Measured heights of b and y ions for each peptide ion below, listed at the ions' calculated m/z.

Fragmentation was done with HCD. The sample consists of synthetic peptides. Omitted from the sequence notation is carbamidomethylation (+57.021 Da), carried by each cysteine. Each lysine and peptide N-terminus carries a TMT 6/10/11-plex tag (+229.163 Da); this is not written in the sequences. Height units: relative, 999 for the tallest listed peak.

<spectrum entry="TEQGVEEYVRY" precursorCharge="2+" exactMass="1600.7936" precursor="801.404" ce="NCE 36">
<moz>1002.494 331.218 873.452 744.409 645.341 460.260 600.314 1165.557 729.357 710.867 588.319 1014.489 1142.548 1271.590 437.251 1264.626 338.182 182.081 858.399 957.468</moz>
<int>999 689 649 569 539 390 380 360 350 280 270 260 250 240 200 190 120 80 80 30</int>
<ann>"b7+" "b1+" "b6+" "b5+" "b4+" "b2+" "y4+" "b8+" "y5+" "b10++" "b3+" "y8+" "y9+" "y10+" "y3+" "b9+" "y2+" "y1+" "y6+" "y7+"</ann>
</spectrum>

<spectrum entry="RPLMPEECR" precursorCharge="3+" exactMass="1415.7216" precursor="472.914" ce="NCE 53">
<moz>175.119 335.150 690.288 298.708 364.228 386.271 464.192 593.235 193.639 242.166 596.408 412.754 483.324 477.276 821.328 727.449 345.647</moz>
<int>999 579 240 180 170 170 160 160 120 100 90 70 70 60 50 40 20</int>
<ann>"y1+" "y2+" "y5+" "b3++" "b4++" "b1+" "y3+" "y4+" "b1++" "b2++" "b3+" "b5++" "b2+" "b6++" "y6+" "b4+" "y5++"</ann>
</spectrum>

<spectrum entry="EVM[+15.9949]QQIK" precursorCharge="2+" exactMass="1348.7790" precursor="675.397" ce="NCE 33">
<moz>376.276 359.213 458.281 489.360 617.418 745.477 605.317 861.434 974.518 892.512 991.581 733.375</moz>
<int>999 949 599 350 280 210 130 130 130 120 110 70</int>
<ann>"y1+" "b1+" "b2+" "y2+" "y3+" "y4+" "b3+" "b5+" "b6+" "y5+" "y6+" "b4+"</ann>
</spectrum>

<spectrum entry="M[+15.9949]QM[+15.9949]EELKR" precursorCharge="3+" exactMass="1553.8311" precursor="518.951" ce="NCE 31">
<moz>387.755 323.234 175.119 690.867 452.277 589.824 505.264 781.342 910.385 377.206 266.692 525.794</moz>
<int>999 639 400 190 140 140 130 120 90 50 30 20</int>
<ann>"y4++" "y3++" "y1+" "b7++" "y5++" "y7++" "b2+" "b4+" "b5+" "b1+" "y2++" "y6++"</ann>
</spectrum>

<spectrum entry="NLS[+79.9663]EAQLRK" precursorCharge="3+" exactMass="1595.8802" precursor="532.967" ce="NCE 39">
<moz>422.782 376.276 344.213 487.303 457.297 387.263 323.234 266.692 844.557</moz>
<int>999 579 330 240 170 100 90 40 20</int>
<ann>"y5++" "y1+" "b1+" "y6++" "b2+" "y4++" "y3++" "y2++" "y5+"</ann>
</spectrum>

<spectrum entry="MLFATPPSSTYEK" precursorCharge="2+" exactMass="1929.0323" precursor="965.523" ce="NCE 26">
<moz>1137.599 793.448 692.400 474.295 621.363 1238.647 1309.684 361.211 943.493 1456.752 569.303 376.276 1040.546 1569.836 505.318 1554.771 668.382 769.429 856.461 1074.586 1161.618 1262.665 1425.729</moz>
<int>999 849 310 210 210 210 150 140 140 140 120 110 80 70 40 40 30 20 20 10 10 10 10</int>
<ann>"y8+" "b5+" "b4+" "b2+" "b3+" "y9+" "y10+" "b1+" "y6+" "y11+" "y8++" "y1+" "y7+" "y12+" "y2+" "b12+" "y3+" "y4+" "y5+" "b8+" "b9+" "b10+" "b11+"</ann>
</spectrum>

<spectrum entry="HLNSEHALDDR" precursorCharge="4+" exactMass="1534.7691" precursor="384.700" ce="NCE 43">
<moz>367.229 290.146 175.119 297.682 589.294 405.173 480.313 518.257 184.118 594.356 341.198 810.431 681.388 726.353 240.660 363.680</moz>
<int>999 929 769 310 240 210 200 170 130 120 100 100 70 50 30 30</int>
<ann>"b1+" "y2+" "y1+" "b3++" "y5+" "y3+" "b2+" "y4+" "b1++" "b3+" "b4++" "b5+" "b4+" "y6+" "b2++" "y6++"</ann>
</spectrum>

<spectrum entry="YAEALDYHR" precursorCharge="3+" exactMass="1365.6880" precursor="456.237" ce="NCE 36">
<moz>593.313 590.268 464.271 475.241 664.350 175.119 393.234 312.178 703.352 238.124 774.389 892.461 156.593 295.638 777.434 352.180 903.432</moz>
<int>999 569 480 480 470 410 280 190 140 60 60 60 50 40 30 20 10</int>
<ann>"b3+" "y4+" "b2+" "y3+" "b4+" "y1+" "b1+" "y2+" "y5+" "y3++" "y6+" "b6+" "y2++" "y4++" "b5+" "y5++" "y7+"</ann>
</spectrum>

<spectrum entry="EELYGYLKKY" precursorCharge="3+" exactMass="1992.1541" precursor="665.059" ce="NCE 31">
<moz>817.982 753.460 696.918 488.255 727.918 601.339 615.387 764.403 505.344 821.424 359.213 539.339 984.488 896.597 448.802 1229.766 586.876 1097.572 1009.681</moz>
<int>999 813 802 662 558 465 453 418 372 360 349 337 314 290 174 151 139 139 116</int>
<ann>"y9++" "y8++" "y7++" "b2+" "b8++" "b3+" "y6++" "b4+" "y4++" "b5+" "b1+" "y2+" "b6+" "y3+" "y3++" "y6+" "y5++" "b7+" "y4+"</ann>
</spectrum>

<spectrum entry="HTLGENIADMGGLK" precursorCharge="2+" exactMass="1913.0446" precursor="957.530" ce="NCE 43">
<moz>367.229 376.276 468.277 734.443 881.468 603.403 767.425 581.361 546.381 489.360 638.382 920.507 849.470 1180.616 994.552</moz>
<int>999 949 599 290 290 250 200 180 150 140 130 90 80 70 60</int>
<ann>"b1+" "y1+" "b2+" "y5+" "b6+" "y4+" "b5+" "b3+" "y3+" "y2+" "b4+" "y7+" "y6+" "b9+" "b7+"</ann>
</spectrum>

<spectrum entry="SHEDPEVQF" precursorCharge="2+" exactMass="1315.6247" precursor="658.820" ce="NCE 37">
<moz>698.331 349.669 924.426 462.717 583.304 398.195 454.261 1023.494 166.086 317.202 512.251 294.145 795.383</moz>
<int>999 470 370 360 160 150 110 90 70 40 40 30 30</int>
<ann>"b4+" "b4++" "b6+" "b6++" "b3+" "b5++" "b2+" "b7+" "y1+" "b1+" "b7++" "y2+" "b5+"</ann>
</spectrum>

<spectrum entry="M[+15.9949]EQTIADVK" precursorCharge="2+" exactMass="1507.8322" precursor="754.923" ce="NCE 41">
<moz>475.344 376.276 661.408 590.371 774.492 875.540 1132.641 377.206 1003.599 735.354 506.248 634.307 848.439 1034.503</moz>
<int>999 500 310 200 190 120 80 50 50 40 30 20 20 20</int>
<ann>"y2+" "y1+" "y4+" "y3+" "y5+" "y6+" "y8+" "b1+" "y7+" "b4+" "b2+" "b3+" "b5+" "b7+"</ann>
</spectrum>